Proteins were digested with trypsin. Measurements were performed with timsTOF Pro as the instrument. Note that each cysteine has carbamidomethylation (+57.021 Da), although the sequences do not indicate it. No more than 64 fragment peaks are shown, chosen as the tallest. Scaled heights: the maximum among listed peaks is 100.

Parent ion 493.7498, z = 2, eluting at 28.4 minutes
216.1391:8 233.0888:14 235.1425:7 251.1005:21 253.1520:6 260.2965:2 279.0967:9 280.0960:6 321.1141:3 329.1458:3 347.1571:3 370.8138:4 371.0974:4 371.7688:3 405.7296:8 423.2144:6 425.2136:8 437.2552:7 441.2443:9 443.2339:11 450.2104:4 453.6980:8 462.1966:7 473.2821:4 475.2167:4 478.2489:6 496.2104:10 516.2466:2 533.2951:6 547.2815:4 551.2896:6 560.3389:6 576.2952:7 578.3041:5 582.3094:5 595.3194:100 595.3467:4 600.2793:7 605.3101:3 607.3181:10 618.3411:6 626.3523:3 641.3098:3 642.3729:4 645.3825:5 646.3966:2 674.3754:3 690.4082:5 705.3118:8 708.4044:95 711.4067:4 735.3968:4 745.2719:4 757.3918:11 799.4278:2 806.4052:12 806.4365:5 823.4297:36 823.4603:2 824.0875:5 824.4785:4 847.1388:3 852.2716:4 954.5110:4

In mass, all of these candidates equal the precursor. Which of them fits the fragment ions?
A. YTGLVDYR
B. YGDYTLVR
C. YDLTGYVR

C
Matched b and y ions by option: 1 for A, 1 for B and 5 for C.

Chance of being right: 0.95
Peaks accounted for: 251.1005 [a2]; 279.0967 [b2]; 437.2552 [y3]; 475.2167 [b4-18]; 595.3194 [y5]; 708.4044 [y6]; 806.4052 [y7-17]; 823.4297 [y7]